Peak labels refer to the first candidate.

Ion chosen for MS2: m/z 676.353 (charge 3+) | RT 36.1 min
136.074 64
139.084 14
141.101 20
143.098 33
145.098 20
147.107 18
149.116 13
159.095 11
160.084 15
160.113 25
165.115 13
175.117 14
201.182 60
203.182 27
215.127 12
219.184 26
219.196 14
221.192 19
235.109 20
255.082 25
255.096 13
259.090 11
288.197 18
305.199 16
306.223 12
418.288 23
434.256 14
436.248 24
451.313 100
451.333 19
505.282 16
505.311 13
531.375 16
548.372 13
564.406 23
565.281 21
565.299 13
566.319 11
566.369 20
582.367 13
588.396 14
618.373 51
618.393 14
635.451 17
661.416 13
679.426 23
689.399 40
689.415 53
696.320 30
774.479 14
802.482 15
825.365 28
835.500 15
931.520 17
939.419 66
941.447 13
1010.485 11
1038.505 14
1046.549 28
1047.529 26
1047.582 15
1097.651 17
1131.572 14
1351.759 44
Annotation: 451.313 is y1 | 679.426 is y3 | 436.248 is b1 | 565.299 is b2 | 825.365 is b4 | 939.419 is b5 | 1038.505 is b6 | 661.416 is y3-H2O | 1010.485 is a6 | 136.074 is imm. Y
Proposed peptide: (itraq8)-MEMENVFYLDK(itraq8)
Confidence in the match: 98%
Next best: none
PTMs: an iTRAQ 8-plex tag on the N-terminus and an iTRAQ 8-plex tag on K11 | Monoisotopic mass: 2026.0365 Da | Explained intensity: 24% | Cleavages seen: 7 of 10 | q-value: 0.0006 | Protein match: KaiC-like domain-containing protein (TEU_07385, A0A097QUP1) | Protein's organism: Thermococcus eurythermalis | Precursor neutral mass: 2026.037 Da

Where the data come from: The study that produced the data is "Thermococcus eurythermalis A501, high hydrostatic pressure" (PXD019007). Species sampled: Thermococcus eurythermalis. Sample conditions: strain: A501; material: cells; medium: Thermococcales rich medium; genome: CP008887-CP008888. Enzymatic digestion was performed using trypsin. Instrument: TripleTOF 5600.